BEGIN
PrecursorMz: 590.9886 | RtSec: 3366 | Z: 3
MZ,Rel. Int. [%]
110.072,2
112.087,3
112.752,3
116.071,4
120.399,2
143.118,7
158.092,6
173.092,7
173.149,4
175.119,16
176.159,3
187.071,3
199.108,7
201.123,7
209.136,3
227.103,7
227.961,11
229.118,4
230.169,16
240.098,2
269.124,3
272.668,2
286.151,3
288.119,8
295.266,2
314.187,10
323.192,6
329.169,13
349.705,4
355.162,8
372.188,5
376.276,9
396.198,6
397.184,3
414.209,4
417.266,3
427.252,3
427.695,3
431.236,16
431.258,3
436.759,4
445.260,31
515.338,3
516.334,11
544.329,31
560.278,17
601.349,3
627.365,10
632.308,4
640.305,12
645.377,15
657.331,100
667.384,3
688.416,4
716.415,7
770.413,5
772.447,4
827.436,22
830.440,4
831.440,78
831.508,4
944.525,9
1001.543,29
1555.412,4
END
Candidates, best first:
  (+229.16)-SQVTADLGIPEQQR (very strong)
Elemental formula: C72[13C]4H128N21[15N]O26
Precursor error: -2.0 ppm
Intensity explained: 80%
Bond coverage: 11 of 13
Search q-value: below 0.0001
Neutral mass: 1769.944 Da
Residues the ladder does not order: S1-Q2
What each peak is: 657.331 -> y5; 831.440 -> b6; 445.260 -> b2; 544.329 -> b3; 1001.543 -> b8; 827.436 -> y7; 560.278 -> y4; 230.169 -> intact tag; 175.119 -> y1; 431.236 -> y3; 645.377 -> b4; 329.169 -> y5++; 640.305 -> y5-NH3; 516.334 -> a3; 627.365 -> b4-H2O; 944.525 -> b7; 288.119 -> int. TAD; 355.162 -> int. PEQ; 173.092 -> int. TA; 199.108 -> int. PE-CO; 716.415 -> b5; 227.103 -> int. PE; 201.123 -> int. VT; 158.092 -> y1-NH3; 770.413 -> y6; 688.416 -> a5; 414.209 -> y3-NH3; 229.118 -> int. DL; 427.252 -> b2-H2O; 286.151 -> y2-NH3; 187.071 -> int. AD; 112.087 -> imm R-NH3; 417.266 -> a2

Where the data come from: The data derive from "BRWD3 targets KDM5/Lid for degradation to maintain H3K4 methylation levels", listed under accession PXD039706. Material from Drosophila melanogaster was analysed. Sample conditions: material: embryos; time: 18-24 h after egg laying; extract: anti-HA immunoprecipitation; mixed conditions: BRWD3-HA IP and Oregon-R control IP, 3 replicates each. Enzyme used for proteolysis: trypsin. Instrument used: Orbitrap Fusion. Fragmentation used: HCD.